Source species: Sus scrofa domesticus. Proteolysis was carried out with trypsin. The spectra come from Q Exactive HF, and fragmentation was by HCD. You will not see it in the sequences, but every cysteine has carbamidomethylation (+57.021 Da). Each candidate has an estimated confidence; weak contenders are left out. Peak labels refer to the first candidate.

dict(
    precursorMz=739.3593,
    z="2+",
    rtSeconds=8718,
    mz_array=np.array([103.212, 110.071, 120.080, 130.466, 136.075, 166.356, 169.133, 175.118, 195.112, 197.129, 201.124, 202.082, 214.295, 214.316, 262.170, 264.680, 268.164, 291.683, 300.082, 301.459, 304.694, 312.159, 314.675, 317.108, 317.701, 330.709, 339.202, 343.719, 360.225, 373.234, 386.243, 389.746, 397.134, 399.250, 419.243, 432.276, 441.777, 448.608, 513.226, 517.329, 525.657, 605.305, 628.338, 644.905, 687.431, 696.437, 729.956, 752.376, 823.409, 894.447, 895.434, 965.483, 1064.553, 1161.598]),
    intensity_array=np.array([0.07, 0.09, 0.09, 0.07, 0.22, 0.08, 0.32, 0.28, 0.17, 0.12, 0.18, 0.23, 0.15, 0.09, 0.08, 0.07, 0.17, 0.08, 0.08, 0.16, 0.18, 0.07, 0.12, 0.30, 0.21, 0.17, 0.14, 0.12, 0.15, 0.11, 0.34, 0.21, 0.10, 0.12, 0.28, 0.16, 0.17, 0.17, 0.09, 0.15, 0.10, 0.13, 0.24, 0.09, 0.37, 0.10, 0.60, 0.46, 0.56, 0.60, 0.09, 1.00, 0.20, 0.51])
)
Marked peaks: y9 = 965.483; y8 = 894.447; y7 = 823.409; y11 = 1161.598; y6 = 752.376; int. PV-CO = 169.133; b3 = 317.108; y3 = 419.243; y1 = 175.118; b2 = 202.082; y10 = 1064.553; int. PVA = 268.164; int. PVAA = 339.202; y5 = 605.305; int. PV = 197.129; b4-NH3 = 397.134; b5 = 513.226; Imm-F = 120.080; b3-NH3 = 300.082
Putative peptide: SNDPVAAAFADMLR, probability 99%
Modifications: none | Theoretical neutral mass: 1476.7031 Da | Mass error: +0.6 ppm | Backbone bonds with an ion: 10 of 13